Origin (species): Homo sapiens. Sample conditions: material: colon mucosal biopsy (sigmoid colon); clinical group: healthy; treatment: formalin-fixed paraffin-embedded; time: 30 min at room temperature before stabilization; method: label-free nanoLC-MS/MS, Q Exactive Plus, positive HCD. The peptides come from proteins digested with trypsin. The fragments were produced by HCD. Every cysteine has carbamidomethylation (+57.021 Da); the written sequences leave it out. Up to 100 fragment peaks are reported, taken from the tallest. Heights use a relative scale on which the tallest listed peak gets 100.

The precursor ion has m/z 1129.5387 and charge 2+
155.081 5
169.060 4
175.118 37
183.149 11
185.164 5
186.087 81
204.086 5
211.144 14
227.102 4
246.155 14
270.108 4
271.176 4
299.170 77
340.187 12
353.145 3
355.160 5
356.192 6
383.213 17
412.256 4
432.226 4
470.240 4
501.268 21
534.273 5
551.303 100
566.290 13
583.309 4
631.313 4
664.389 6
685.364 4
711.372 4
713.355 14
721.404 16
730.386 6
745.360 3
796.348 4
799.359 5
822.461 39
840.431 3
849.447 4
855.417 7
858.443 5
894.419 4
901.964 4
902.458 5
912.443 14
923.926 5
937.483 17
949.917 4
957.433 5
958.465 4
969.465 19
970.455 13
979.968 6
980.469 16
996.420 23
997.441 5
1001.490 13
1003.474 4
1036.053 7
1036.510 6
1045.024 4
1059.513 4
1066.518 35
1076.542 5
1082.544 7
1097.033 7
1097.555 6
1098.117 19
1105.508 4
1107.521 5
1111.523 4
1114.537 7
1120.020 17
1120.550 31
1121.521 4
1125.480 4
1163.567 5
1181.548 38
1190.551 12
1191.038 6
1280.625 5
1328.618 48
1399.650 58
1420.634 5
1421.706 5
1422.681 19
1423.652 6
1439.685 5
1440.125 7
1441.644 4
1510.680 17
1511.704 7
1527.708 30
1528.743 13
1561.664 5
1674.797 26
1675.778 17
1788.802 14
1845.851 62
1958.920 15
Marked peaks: {"b2-NH3": 169.06, "y1": 175.12, "internal-LP-CO": 183.15, "b2": 186.09, "internal-LP": 211.14, "y2": 246.16, "a3": 271.18, "b3": 299.17, "y3": 383.21, "b4": 412.26, "internal-IGNF": 432.23, "y5-NH3": 534.27, "y5": 551.30, "b6-NH3": 566.29, "b6": 583.31, "y6": 664.39, "b7-NH3": 713.36, "y7": 721.40, "b7": 730.39, "y8": 822.46, "b8-H2O": 840.43, "b8": 858.44, "b9-NH3": 912.44, "y9": 937.48, "y18++": 979.97, "y18++ iso1": 980.47, "y19++": 1036.51, "b10-NH3": 1059.51, "y10": 1066.52, "b10": 1076.54, "prec-NH3++": 1120.55, "y11": 1181.55, "y12": 1328.62, "y13": 1399.65, "y14-NH3": 1510.68, "y14": 1527.71, "y15": 1674.80, "y16": 1788.80, "y17": 1845.85, "y18": 1958.92}
Ranked matches:
1. GQIIGNFQAFDEDTGLPAHAR isolated at M+1, 0.90
Modified residues: none
Formula: C99H149N29O32
Explained intensity: 68%
Protein: Desmoglein-2 (DSG2, Q14126)
Measured neutral mass: 2257.063 Da (M+1 peak)
Residues the ladder does not order: G1-Q2, P17-A18